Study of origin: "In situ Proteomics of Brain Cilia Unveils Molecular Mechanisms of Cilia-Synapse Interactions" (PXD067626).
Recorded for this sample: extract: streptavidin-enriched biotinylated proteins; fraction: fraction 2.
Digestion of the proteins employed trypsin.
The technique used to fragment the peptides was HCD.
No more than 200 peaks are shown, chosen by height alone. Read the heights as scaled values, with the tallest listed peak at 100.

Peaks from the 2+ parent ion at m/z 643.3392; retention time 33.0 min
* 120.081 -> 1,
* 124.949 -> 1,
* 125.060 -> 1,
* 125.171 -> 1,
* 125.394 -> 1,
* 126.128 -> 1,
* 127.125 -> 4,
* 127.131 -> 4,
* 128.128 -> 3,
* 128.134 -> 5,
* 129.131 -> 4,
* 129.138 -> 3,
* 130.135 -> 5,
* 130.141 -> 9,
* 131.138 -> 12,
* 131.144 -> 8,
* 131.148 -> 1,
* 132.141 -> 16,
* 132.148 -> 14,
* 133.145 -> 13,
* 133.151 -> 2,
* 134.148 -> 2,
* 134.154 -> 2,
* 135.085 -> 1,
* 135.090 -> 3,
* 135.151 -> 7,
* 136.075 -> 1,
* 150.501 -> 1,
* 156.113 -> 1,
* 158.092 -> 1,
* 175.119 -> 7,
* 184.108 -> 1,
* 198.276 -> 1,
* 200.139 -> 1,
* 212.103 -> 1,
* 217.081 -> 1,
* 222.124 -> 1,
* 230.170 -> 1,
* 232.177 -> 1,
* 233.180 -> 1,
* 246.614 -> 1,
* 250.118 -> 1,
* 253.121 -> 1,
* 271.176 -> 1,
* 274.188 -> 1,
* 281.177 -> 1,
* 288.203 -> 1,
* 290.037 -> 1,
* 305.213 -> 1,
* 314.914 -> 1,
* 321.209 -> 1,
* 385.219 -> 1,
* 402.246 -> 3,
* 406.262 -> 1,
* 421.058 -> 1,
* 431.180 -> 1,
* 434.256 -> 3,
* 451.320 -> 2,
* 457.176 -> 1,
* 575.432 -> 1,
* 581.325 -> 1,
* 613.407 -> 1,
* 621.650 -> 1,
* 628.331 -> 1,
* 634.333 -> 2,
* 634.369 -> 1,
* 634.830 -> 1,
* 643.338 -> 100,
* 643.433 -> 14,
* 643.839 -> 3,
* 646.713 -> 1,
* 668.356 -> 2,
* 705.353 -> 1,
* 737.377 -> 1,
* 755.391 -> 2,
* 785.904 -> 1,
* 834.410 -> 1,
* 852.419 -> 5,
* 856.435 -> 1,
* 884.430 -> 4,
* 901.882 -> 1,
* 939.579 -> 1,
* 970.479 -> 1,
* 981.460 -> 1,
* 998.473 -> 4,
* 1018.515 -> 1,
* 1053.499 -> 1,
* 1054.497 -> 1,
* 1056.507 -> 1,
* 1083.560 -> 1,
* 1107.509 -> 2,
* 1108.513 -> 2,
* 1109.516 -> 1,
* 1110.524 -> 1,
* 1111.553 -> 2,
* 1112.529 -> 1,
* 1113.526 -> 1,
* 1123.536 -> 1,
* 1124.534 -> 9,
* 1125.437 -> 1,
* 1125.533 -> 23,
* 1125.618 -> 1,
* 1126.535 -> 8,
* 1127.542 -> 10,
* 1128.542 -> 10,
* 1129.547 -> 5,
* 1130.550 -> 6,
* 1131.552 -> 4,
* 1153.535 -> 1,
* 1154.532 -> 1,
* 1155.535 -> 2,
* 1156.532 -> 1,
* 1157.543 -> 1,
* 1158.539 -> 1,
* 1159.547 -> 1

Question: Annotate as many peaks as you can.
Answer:
120.08: imm F
126.13: tag reporter
127.13: tag reporter
127.13: tag reporter
128.13: tag reporter
128.13: tag reporter
129.13: tag reporter
129.14: tag reporter
130.14: tag reporter
130.14: tag reporter
131.14: tag reporter
131.14: tag reporter
131.15: tag reporter
132.14: tag reporter
132.15: tag reporter
133.15: tag reporter
133.15: tag reporter
134.15: tag reporter
134.15: tag reporter
135.15: tag reporter
158.09: y1-NH3+
175.12: y1+
271.18: y2-NH3+
288.20: y2+
305.21: cleaved tag
385.22: y3-NH3+
402.25: y3+
406.26: a1+
434.26: b1+
581.33: b2+
634.33: precursor-H2O++
634.83: precursor-H2O++ isotope
643.34: precursor++
643.84: precursor++ isotope
668.36: b3+
705.35: y6+
737.38: b4-H2O+
755.39: b4+
834.41: y7-H2O+
852.42: y7+
856.44: a5+
884.43: b5+
970.48: a6+
998.47: b6+
1083.56: a7+
1111.55: b7+

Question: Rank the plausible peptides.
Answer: [+304.2071]-EFSSENLR (confident)

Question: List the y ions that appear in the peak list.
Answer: y1, y2, y3, y6 and y7.

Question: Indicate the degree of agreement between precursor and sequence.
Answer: The m/z should be 643.3390 in theory, so the error is +0.3 ppm.

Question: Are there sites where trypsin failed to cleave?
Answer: Zero.

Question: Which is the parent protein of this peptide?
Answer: Regulator of G-protein signaling 6 (Rgs6, Q9Z2H2), residues 357 to 364 (shared; other genes: 1).